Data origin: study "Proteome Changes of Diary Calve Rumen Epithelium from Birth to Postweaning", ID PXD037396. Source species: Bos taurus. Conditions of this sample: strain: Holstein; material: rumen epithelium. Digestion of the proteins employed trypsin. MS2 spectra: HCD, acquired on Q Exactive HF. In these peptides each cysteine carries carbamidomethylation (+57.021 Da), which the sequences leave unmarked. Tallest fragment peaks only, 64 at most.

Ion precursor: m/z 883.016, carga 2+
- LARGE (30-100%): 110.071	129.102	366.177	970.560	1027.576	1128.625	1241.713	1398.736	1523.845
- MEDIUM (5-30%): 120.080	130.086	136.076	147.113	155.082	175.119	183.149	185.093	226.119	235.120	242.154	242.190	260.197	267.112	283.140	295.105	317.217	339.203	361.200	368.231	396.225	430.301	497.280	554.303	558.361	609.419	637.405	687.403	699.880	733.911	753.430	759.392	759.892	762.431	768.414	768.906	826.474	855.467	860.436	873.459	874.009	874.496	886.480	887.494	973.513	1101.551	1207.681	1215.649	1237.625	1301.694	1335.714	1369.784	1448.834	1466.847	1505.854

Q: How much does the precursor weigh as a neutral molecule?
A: From (m/z − 1.00728) × 2 we get 1764.017 Da.

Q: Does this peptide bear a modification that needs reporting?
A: Modifications to report: none.

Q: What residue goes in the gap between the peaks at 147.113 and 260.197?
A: Observed 113.084, residue mass 113.084, matched to leucine or isoleucine (L/I).

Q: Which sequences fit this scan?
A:
* LKGPQITGPSVEGALGLK 99%

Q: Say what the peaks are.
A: 147.113 is y1; 260.197 is y2; 317.217 is y3; 430.301 is y4; 558.361 is y6; 687.403 is y7; 970.560 is y10; 1027.576 is y11; 1128.625 is y12; 1241.713 is y13; 1369.784 is y14; 1466.847 is y15; 733.911 is y15(2+); 1523.845 is y16; 762.431 is y16(2+); 826.474 is y17(2+); 242.190 is b2; 637.405 is b6; 1207.681 is b12; 1335.714 is b14; 1448.834 is b15; 1505.854 is b16; 753.430 is b16(2+); 129.102 is y1-18; 130.086 is y1-17; 874.009 is prec-18(2+); 874.496 is prec-17(2+); 155.082 is int(GP); 185.093 is int(PS); 226.119 is int(PQ); 283.140 is int(GPQ); 339.203 is int(PQI); 396.225 is int(GPQI)